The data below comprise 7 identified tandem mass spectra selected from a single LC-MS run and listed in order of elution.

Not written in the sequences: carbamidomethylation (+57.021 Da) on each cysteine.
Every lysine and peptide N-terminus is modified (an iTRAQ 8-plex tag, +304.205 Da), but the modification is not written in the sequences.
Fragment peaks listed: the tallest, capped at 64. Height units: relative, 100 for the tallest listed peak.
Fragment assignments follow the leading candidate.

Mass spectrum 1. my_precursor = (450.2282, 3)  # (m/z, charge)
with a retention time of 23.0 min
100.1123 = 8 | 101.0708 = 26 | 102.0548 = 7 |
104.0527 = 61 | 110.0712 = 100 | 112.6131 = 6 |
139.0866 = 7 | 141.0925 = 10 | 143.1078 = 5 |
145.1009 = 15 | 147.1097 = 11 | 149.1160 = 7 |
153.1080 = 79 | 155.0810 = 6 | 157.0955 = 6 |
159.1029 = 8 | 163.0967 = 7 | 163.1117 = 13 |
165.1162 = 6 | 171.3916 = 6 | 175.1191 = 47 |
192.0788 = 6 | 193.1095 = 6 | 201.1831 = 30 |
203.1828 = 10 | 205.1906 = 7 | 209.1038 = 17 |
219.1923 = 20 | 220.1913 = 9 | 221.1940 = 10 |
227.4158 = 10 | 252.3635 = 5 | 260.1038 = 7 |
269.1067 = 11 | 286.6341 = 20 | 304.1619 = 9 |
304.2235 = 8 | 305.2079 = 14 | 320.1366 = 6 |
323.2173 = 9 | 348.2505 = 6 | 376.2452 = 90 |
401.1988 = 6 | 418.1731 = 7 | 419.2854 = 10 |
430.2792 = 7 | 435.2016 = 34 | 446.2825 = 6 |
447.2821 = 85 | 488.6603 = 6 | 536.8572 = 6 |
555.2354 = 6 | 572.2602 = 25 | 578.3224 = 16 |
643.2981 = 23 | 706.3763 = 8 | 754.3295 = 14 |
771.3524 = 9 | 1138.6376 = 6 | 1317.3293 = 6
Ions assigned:
| m/z | ion |
|---|---|
| 175.1191 | y1 |
| 304.1619 | y2 |
| 435.2016 | y3 |
| 572.2602 | y4 |
| 286.6341 | y4^2+ |
| 643.2981 | y5 |
| 771.3524 | y6 |
| 376.2452 | b1 |
| 447.2821 | b2 |
| 578.3224 | b3 |
| 706.3763 | b4 |
| 418.1731 | y3-NH3 |
| 555.2354 | y4-NH3 |
| 754.3295 | y6-NH3 |
| 348.2505 | a1 |
| 419.2854 | a2 |
| 209.1038 | AH internal |
| 260.1038 | MQ internal |
| 269.1067 | HM internal |
| 101.0708 | imm Q |
| 102.0548 | imm E |
| 104.0527 | imm M |
| 110.0712 | imm H |
Rank 1: AAMQAHMER (secure)
Monoisotopic mass: 1347.6694 Da; Organism: Capra hircus; Neutral mass: 1347.663 Da

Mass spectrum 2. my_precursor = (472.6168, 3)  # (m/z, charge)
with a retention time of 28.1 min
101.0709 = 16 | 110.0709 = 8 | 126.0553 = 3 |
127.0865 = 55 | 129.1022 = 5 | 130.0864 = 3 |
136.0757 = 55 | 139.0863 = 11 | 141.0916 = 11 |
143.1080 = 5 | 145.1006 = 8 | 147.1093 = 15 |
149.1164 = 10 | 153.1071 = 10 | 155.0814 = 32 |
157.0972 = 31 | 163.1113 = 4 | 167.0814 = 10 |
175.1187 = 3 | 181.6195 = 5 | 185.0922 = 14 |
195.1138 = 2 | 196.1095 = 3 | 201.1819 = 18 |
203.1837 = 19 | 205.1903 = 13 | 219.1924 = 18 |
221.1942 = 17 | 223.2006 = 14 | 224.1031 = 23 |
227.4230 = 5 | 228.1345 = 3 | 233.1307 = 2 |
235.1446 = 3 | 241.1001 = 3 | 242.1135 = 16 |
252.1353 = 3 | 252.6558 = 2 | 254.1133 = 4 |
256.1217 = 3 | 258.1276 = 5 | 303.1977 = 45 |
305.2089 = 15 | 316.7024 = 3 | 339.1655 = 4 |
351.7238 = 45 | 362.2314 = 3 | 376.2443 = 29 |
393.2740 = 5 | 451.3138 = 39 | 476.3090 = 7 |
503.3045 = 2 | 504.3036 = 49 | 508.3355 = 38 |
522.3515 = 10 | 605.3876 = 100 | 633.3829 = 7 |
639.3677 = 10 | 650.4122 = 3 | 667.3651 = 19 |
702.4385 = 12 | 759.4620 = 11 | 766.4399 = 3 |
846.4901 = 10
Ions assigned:
| m/z | ion |
|---|---|
| 451.3138 | y1 |
| 522.3515 | y2 |
| 650.4122 | y3 |
| 376.2443 | b1 |
| 504.3036 | b2 |
| 667.3651 | b3 |
| 766.4399 | b4 |
| 633.3829 | y3-NH3 |
| 476.3090 | a2 |
| 639.3677 | a3 |
| 101.0709 | imm Q |
| 136.0757 | imm Y |
| 305.2089 | tag ion |
Rank 1: AQYVQAK (secure)
Monoisotopic mass: 1414.8394 Da; Neutral mass: 1414.829 Da

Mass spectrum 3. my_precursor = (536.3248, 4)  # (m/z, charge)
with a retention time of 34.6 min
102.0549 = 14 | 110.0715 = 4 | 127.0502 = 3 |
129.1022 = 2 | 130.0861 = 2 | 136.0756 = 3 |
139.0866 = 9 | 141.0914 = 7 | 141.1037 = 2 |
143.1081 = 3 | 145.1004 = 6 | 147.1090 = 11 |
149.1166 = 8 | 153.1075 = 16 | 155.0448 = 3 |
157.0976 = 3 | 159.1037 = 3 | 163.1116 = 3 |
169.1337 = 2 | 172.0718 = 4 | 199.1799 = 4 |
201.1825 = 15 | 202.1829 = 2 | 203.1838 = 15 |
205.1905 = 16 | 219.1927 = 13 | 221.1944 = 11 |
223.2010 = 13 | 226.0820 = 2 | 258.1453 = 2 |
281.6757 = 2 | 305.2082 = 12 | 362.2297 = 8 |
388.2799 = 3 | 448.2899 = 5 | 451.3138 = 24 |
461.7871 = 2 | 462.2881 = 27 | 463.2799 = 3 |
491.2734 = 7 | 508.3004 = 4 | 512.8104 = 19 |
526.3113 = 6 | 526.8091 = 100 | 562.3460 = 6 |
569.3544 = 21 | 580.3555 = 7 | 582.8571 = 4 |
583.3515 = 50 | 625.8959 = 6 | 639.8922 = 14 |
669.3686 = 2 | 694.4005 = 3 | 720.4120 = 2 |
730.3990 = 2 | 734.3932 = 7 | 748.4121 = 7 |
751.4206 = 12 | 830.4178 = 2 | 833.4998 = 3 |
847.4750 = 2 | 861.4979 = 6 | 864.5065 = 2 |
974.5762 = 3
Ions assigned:
| m/z | ion |
|---|---|
| 451.3138 | y1 |
| 580.3555 | y2 |
| 694.4005 | y3 |
| 751.4206 | y4 |
| 864.5065 | y5 |
| 362.2297 | b1 |
| 491.2734 | b2 |
| 462.2881 | b3^2+ |
| 526.8091 | b4^2+ |
| 583.3515 | b5^2+ |
| 639.8922 | b6^2+ |
| 562.3460 | y2-H2O |
| 281.6757 | y2-H2O^2+ |
| 734.3932 | y4-NH3 |
| 847.4750 | y5-NH3 |
| 463.2799 | a2 |
| 172.0718 | GN internal |
| 102.0549 | imm E |
| 305.2082 | tag ion |
Rank 1: GEKELLIGNEK (secure)
Monoisotopic mass: 2141.2824 Da; Neutral mass: 2141.270 Da

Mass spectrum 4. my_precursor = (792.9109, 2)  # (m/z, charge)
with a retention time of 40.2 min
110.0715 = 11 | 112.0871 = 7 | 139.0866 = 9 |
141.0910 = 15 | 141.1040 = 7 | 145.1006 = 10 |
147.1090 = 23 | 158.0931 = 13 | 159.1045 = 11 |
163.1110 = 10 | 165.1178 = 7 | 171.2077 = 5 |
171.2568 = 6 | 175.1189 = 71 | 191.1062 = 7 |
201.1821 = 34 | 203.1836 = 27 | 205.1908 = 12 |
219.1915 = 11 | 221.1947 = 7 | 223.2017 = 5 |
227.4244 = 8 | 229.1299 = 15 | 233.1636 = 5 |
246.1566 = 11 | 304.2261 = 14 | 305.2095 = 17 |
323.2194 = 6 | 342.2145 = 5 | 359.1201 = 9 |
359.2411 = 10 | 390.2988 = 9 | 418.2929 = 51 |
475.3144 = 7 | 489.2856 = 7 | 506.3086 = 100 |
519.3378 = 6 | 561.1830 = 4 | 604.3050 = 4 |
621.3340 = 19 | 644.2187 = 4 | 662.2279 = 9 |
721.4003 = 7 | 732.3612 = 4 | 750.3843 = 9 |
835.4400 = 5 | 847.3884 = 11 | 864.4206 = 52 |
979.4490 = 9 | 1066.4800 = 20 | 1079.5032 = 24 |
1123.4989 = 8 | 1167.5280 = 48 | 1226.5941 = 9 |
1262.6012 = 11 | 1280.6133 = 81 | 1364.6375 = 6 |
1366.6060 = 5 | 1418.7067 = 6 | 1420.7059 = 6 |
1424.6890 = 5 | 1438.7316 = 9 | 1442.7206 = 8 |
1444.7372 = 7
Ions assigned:
| m/z | ion |
|---|---|
| 175.1189 | y1 |
| 246.1566 | y2 |
| 359.2411 | y3 |
| 506.3086 | y4 |
| 621.3340 | y5 |
| 750.3843 | y6 |
| 864.4206 | y7 |
| 979.4490 | y8 |
| 1066.4800 | y9 |
| 1167.5280 | y10 |
| 418.2929 | b1 |
| 519.3378 | b2 |
| 721.4003 | b4 |
| 835.4400 | b5 |
| 1079.5032 | b7 |
| 1226.5941 | b8 |
| 158.0931 | y1-NH3 |
| 229.1299 | y2-NH3 |
| 342.2145 | y3-NH3 |
| 489.2856 | y4-NH3 |
| 604.3050 | y5-NH3 |
| 732.3612 | y6-H2O |
| 847.3884 | y7-NH3 |
| 390.2988 | a1 |
| 359.1201 | DNE internal |
| 112.0871 | imm R-NH3 |
Rank 1: LTSDNEDFLAR (secure)
Monoisotopic mass: 1583.8098 Da; Neutral mass: 1583.807 Da

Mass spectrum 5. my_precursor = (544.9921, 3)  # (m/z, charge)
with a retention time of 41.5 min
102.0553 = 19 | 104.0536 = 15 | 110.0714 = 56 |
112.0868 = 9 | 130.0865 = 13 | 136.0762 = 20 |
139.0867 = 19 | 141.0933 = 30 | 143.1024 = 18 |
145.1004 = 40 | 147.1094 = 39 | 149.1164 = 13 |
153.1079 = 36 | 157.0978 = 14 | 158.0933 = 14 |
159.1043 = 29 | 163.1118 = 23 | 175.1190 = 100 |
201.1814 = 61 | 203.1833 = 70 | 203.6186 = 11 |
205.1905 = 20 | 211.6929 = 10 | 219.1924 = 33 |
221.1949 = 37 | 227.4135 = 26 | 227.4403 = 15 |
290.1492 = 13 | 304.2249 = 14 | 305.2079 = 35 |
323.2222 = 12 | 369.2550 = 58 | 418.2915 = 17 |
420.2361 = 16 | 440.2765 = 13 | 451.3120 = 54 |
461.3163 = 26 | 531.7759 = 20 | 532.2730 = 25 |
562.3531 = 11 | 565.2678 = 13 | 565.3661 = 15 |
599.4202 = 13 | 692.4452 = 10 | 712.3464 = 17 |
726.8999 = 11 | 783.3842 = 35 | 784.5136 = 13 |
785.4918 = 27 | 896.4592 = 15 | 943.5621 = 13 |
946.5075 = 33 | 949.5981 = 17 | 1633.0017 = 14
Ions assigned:
| m/z | ion |
|---|---|
| 175.1190 | y1 |
| 290.1492 | y2 |
| 565.2678 | y5 |
| 712.3464 | y6 |
| 783.3842 | y7 |
| 896.4592 | y8 |
| 369.2550 | b1^2+ |
| 461.3163 | b3^2+ |
| 158.0933 | y1-NH3 |
| 112.0868 | imm R-NH3 |
Rank 1: KLAFAFGDR (secure)
Monoisotopic mass: 1631.9609 Da; Neutral mass: 1631.954 Da

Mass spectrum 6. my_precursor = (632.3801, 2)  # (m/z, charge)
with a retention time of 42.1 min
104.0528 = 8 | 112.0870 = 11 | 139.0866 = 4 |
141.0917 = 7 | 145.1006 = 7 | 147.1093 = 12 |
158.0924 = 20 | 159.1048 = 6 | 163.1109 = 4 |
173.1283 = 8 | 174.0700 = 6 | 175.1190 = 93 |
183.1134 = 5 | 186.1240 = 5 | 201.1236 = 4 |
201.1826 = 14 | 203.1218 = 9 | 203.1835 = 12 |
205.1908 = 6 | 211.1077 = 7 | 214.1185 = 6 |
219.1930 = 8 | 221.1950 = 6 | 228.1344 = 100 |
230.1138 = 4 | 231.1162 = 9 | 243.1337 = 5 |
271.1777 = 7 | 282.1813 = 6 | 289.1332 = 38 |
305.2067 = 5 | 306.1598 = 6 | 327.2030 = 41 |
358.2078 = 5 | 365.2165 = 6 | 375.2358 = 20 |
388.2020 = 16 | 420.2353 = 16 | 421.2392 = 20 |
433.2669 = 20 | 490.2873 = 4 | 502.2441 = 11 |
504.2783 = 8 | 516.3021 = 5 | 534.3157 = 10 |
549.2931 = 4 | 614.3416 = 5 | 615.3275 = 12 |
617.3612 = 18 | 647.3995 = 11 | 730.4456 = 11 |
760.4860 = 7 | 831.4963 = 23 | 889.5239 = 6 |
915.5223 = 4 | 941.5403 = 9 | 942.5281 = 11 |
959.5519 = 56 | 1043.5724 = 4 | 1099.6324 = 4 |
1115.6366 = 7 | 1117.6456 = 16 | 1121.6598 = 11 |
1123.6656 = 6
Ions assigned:
| m/z | ion |
|---|---|
| 175.1190 | y1 |
| 375.2358 | y3 |
| 504.2783 | y4 |
| 617.3612 | y5 |
| 730.4456 | y6 |
| 831.4963 | y7 |
| 433.2669 | b1 |
| 534.3157 | b2 |
| 647.3995 | b3 |
| 760.4860 | b4 |
| 889.5239 | b5 |
| 158.0924 | y1-NH3 |
| 271.1777 | y2-NH3 |
| 358.2078 | y3-NH3 |
| 516.3021 | b2-H2O |
| 112.0870 | imm R-NH3 |
Rank 1: QTILESIR (secure)
Monoisotopic mass: 1262.7501 Da; Neutral mass: 1262.746 Da

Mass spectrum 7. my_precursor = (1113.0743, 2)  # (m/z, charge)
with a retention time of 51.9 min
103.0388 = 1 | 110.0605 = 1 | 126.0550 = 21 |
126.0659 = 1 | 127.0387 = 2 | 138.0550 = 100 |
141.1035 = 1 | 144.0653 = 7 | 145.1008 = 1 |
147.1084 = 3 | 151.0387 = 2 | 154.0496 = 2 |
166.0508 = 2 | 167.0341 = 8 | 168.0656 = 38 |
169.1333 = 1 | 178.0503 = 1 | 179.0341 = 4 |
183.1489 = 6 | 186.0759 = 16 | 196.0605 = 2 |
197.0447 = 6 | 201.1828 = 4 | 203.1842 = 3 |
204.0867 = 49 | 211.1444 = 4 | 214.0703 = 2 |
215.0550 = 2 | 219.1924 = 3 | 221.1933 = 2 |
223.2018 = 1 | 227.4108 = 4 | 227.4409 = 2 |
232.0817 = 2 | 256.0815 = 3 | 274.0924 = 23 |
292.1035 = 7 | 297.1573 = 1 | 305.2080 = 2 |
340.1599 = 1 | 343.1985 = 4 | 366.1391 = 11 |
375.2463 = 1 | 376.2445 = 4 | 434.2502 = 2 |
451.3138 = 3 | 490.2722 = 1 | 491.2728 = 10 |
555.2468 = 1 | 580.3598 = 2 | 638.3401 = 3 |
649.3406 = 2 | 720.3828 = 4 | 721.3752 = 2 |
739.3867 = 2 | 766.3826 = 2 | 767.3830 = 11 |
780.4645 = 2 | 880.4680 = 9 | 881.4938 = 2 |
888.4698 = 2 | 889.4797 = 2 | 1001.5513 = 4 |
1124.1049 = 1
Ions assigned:
| m/z | ion |
|---|---|
| 343.1985 | y4 |
| 434.2502 | b1 |
| 649.3406 | b3 |
| 720.3828 | b4 |
| 888.4698 | b6 |
| 1001.5513 | b7 |
Rank 1: ESQAPALPAQEEMPVPLGG (probable)
Monoisotopic mass: 2224.1352 Da; Organism: Capra hircus; Neutral mass: 2224.134 Da

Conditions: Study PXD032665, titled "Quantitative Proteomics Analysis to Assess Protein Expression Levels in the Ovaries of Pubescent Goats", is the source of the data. Sample: Capra hircus. Experimental condition: strain: Anhui white goat; material: ovary; itraq mix: prepubertal and pubertal ovaries. The protease here was trypsin. The data come from Q Exactive HF.